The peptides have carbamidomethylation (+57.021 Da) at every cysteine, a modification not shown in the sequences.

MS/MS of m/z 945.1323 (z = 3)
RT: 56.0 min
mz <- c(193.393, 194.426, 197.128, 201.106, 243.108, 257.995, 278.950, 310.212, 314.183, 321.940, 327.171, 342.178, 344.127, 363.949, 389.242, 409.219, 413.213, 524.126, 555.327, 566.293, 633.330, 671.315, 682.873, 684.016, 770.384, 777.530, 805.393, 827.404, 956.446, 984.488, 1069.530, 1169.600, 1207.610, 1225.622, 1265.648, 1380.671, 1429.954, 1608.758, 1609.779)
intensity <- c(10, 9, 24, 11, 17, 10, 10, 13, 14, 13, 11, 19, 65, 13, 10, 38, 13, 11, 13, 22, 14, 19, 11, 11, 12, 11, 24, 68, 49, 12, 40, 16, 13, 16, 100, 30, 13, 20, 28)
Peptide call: AGNVAGIDLQTGQPMDPVLEGVFDSFR
Conf.: 90%
Modifications: none
Elemental formula: C124H193N33O41S
Calculated monoisotopic mass: 2832.3752 Da
Error: -0.1 ppm
Intensity explained: 71%
Cleavages seen: 12 of 26
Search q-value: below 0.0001
Source protein: T-complex protein 1 subunit zeta (CTHT_0019120, G0S2Z9)
Residues: 475-501
Peak annotations: 409.219 -> y(3) +SFR, 671.315 -> y(5) +FD, 770.384 -> y(6) +V, 827.404 -> y(7) +G, 956.446 -> y(8) +E, 1069.530 -> y(9) +L, 1265.648 -> y(11) +PV, 633.330 -> y(11) 2+, 1380.671 -> y(12) +D, 1608.758 -> y(14) +PM, 243.108 -> b(3) +AGN, 342.178 -> b(4) +V, 413.213 -> b(5) +A, 1225.622 -> b(13), 566.293 -> b(7)-NH3, 1207.610 -> b(13)-H2O, 314.183 -> a(4), 197.128 -> int PV, 310.212 -> int PVL, 344.127 -> int PMD

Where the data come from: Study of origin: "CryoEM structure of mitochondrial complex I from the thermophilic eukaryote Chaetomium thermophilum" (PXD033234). The sample was taken from Thermochaetoides thermophila. Recorded for this sample: material: purified mitochondrial complex I. Digest: trypsin. Instrument used: Orbitrap Fusion Lumos. Fragmentation used: HCD.